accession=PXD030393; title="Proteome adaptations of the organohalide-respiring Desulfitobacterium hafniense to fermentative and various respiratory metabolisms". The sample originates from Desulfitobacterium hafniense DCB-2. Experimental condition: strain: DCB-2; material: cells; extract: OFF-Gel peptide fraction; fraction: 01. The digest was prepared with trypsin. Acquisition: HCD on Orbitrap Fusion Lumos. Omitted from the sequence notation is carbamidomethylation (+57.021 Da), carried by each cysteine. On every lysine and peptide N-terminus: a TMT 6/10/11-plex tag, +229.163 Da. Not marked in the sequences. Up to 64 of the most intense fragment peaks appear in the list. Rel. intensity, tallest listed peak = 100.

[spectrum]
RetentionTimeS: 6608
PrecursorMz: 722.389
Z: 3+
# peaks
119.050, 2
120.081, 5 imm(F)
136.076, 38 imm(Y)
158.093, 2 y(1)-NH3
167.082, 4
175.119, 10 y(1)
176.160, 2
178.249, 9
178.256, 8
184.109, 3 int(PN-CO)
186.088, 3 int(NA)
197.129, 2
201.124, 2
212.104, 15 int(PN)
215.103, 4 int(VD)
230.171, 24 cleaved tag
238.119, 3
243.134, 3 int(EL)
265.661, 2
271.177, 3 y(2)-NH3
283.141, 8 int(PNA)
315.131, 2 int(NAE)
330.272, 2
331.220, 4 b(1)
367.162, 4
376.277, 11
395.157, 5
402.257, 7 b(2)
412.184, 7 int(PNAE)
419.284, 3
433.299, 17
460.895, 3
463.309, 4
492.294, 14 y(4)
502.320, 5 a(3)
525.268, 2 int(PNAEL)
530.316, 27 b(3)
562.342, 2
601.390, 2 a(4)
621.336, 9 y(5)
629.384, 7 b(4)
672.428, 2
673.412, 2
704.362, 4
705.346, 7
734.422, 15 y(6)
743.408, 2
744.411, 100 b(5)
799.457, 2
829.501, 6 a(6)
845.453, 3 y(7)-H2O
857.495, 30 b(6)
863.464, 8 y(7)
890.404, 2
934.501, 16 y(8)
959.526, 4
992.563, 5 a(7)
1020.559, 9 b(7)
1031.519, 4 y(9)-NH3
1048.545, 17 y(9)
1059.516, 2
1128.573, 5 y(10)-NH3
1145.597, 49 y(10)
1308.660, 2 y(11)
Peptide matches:
* TAQVDLYPNAELEGFLR 0.99
Modified residues: only the fixed ones | Share of listed intensity explained: 80% | Source protein: Isoleucine--tRNA ligase (ileS, B8FT35) | Neutral mass: 2164.145 Da | Peptide ends: one end was not made by the enzyme | Stretches of unproven order: G14-L16